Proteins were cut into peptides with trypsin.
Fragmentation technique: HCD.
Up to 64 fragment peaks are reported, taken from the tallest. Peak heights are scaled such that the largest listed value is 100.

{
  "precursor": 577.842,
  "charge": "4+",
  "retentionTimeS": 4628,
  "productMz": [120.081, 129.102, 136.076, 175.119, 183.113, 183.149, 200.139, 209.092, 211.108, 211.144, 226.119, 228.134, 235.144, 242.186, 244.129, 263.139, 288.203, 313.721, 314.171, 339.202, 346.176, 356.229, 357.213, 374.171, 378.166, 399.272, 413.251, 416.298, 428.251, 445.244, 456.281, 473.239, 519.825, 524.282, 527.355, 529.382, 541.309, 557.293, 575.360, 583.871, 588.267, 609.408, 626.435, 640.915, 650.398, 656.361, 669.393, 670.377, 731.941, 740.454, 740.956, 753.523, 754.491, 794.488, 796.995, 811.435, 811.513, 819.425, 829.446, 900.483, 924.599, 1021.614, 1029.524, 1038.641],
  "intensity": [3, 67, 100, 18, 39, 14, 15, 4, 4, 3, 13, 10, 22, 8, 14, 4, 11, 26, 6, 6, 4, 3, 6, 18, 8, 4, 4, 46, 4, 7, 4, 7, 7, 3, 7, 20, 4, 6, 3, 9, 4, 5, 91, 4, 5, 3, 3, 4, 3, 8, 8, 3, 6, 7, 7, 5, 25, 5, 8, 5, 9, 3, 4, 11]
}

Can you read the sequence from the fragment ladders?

The precursor is at m/z 577.842, its charge is 4+, and its neutral mass is 2307.339 Da.

y series, reading in from the C-terminus, initial value water plus a proton (19.018):
y1 175.119: +156.101 = R
y2 288.203: +113.084 = L/I
y3 416.298: +128.095 = K
y4 529.382: +113.084 = L/I
y5 626.435: +97.053 = P
y6 754.491: +128.056 = Q
y7 811.513: +57.022 = G
y8 924.599: +113.086 = L/I
y9 1038.641: +114.042 = N
End of the y ladder to MH+: 1269.71 = a gap, left open

From the N-terminus, the b series, with one proton (1.007) as its origin:
b? 211.108: +210.101 = a gap, left open
b? 374.171: +163.063 = Y
b? 473.239: +99.068 = V
b? 588.267: +115.028 = D
b? 829.446: +241.179 = perhaps K + L/I (order unknown)
b? 900.483: +71.037 = A
b? 1029.524: +129.041 = E

b 1029.524 plus y 1038.641 differs from the neutral mass plus two protons by 241.19 = perhaps K + L/I (order unknown)

Combined: (210.101 Da)YVD(241.179 Da)AE(241.19 Da)NLGQPLKLR. These steps give only the mass of each gap. Any L could be I.

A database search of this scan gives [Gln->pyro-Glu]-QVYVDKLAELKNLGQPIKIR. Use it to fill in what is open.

The gap of 210.101 is [Gln->pyro-Glu]-QV, calculated 210.100.
The gap of 241.179 is KL, calculated 241.179.
The gap of 241.19 is LK, calculated 241.179.
Calculated mass 2307.331 Da; observed 2307.339 Da.

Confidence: 0.99
Marked peaks: Imm-Y at 136.076 | y1 at 175.119 | a2 at 183.113 | internal PI-CO at 183.149 | y3-NH3++ at 200.139 | b2 at 211.108 | internal PI at 211.144 | internal QP at 226.119 | internal NL at 228.134 | internal VY-CO at 235.144 | internal KL at 242.186 | internal DK at 244.129 | internal VY at 263.139 | y2 at 288.203 | y5++ at 313.721 | internal LAE at 314.171 | internal QPI at 339.202 | a3 at 346.176 | internal LKN at 356.229 | internal DKL at 357.213 | b3 at 374.171 | internal YVD at 378.166 | y3-NH3 at 399.272 | internal KNLG at 413.251 | y3 at 416.298 | internal DKLA at 428.251 | a4 at 445.244 | internal VDKL at 456.281 | b4 at 473.239 | y9++ at 519.825 | y4 at 529.382 | y10-NH3++ at 575.360 | y10++ at 583.871 | b5 at 588.267 | y5-NH3 at 609.408 | y5 at 626.435 | y13-NH3++ at 731.941 | y13++ at 740.454 | y13++ isotope at 740.956 | y6 at 754.491 | y7-NH3 at 794.488 | y14++ at 796.995 | b7-H2O at 811.435 | y7 at 811.513 | b7 at 829.446 | b8 at 900.483 | y8 at 924.599 | y9-NH3 at 1021.614 | b9 at 1029.524 | y9 at 1038.641